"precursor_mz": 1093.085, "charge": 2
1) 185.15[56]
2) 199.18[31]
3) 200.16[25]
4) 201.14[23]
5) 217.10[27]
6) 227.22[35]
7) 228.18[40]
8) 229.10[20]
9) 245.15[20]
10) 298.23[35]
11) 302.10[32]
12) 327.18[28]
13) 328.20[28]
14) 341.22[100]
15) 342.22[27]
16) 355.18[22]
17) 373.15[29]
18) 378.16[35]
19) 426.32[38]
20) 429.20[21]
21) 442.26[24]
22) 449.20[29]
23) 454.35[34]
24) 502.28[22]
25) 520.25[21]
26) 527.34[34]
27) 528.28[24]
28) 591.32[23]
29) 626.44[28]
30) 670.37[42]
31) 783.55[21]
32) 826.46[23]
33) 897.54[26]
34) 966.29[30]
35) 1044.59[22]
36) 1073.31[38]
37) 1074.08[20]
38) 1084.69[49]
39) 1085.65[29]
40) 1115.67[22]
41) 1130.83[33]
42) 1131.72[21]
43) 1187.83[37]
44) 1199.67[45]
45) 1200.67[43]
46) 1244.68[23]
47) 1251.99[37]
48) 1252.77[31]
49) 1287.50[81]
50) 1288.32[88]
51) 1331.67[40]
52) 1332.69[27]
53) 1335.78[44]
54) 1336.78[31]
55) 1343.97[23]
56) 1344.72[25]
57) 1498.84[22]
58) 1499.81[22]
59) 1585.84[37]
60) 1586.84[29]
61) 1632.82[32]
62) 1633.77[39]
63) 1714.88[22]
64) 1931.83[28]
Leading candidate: LINLVDWSEAFATVVTAAEK(+8) (0.99)
Calculated monoisotopic mass: 2184.1558 Da; Explained intensity: 30%; Bond coverage: 14 of 19; Protein: Origin recognition complex subunit 3 (ORC3, Q9UBD5); Residues: 642-661
Peak labels: 199.18 = a2 | 227.22 = b2 | 341.22 = b3 | 355.18 = y3 | 426.32 = y4 | 454.35 = b4 | 527.34 = y5 | 626.44 = y6 | 826.46 = y8 | 897.54 = y9 | 1044.59 = y10 | 1115.67 = y11 | 1244.68 = y12 | 1331.67 = y13 | 1332.69 = y13 13C | 1499.81 = y14-H2O | 1632.82 = y15 | 1633.77 = y15 13C | 1714.88 = y16-NH3

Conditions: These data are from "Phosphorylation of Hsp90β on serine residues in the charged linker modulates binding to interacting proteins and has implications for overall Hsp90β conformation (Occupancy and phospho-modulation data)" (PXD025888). Sample source (organism): Homo sapiens. Recorded on Orbitrap Fusion. Fragment tolerance: 0.5 m/z.